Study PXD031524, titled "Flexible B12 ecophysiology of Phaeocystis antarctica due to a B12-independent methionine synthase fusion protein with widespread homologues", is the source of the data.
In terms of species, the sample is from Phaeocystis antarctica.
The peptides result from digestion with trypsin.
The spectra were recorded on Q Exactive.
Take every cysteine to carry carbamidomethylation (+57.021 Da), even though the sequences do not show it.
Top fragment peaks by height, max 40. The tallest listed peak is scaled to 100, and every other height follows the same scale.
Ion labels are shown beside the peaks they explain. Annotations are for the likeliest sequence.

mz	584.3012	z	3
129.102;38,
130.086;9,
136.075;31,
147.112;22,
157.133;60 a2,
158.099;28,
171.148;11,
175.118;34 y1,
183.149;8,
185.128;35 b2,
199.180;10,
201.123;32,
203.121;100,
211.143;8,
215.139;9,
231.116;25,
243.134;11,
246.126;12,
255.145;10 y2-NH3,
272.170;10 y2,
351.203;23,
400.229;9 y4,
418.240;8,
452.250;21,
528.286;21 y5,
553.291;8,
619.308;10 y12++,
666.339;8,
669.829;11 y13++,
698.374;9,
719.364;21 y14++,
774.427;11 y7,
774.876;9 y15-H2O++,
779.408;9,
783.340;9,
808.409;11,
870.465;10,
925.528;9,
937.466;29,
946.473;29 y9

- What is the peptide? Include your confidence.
  1. ALEVTGPHGDFVQGAPR, 99%

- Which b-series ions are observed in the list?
  b2.

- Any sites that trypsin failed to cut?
  There are none.

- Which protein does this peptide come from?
  CSD domain-containing protein (PANT1444_LOCUS8356, A0A7S0EH47), residues 170 to 186.